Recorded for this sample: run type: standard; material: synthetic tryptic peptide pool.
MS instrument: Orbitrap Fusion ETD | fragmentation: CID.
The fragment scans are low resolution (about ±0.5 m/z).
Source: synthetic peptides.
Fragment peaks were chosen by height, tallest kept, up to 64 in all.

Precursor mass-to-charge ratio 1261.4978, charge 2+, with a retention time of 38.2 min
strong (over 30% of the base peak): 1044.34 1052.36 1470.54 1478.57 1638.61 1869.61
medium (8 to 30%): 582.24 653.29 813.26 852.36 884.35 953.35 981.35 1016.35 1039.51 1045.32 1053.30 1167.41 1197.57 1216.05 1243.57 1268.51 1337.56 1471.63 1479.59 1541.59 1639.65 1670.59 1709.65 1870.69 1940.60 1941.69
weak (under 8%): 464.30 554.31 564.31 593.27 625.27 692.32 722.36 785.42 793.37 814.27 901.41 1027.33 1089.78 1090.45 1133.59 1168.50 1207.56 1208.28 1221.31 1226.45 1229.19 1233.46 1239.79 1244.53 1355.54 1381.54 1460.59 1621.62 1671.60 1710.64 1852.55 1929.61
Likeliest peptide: C[+39.9949]LSTHAC[+57.0215]AC[+57.0215]PLTDAEC[+57.0215]VEC[+57.0215]ER
Estimated probability: 75%
Alternatives: anything else - 25%
Annotated peaks: 464.30 -> y3 | 593.27 -> y4 | 692.32 -> y5 | 852.36 -> y6 | 981.35 -> y7 | 1052.36 -> y8 | 1167.41 -> y9 | 1268.51 -> y10 | 1381.54 -> y11 | 1478.57 -> y12 | 1638.61 -> y13 | 1709.65 -> y14 | 1869.61 -> y15 | 1940.60 -> y16 | 1039.51 -> y17²⁺ | 1133.59 -> y19²⁺ | 582.24 -> b5 | 653.29 -> b6 | 813.26 -> b7 | 884.35 -> b8 | 1044.34 -> b9 | 1355.54 -> b12 | 1470.54 -> b13 | 1541.59 -> b14 | 1670.59 -> b15 | 1929.61 -> b17 | 1460.59 -> y12-H2O | 1621.62 -> y13-NH3 | 564.31 -> b5-H2O | 1027.33 -> b9-NH3 | 1337.56 -> b12-H2O | 554.31 -> a5 | 625.27 -> a6 | 785.42 -> a7 | 1016.35 -> a9 | 1226.45 -> a11 | 814.27 -> b7+i | 1045.32 -> b9+i | 1053.30 -> y8+i | 1168.50 -> y9+i | 1471.63 -> b13+i | 1479.59 -> y12+i | 1639.65 -> y13+i | 1671.60 -> b15+i | 1710.64 -> y14+i | 1870.69 -> y15+i | 1941.69 -> y16+i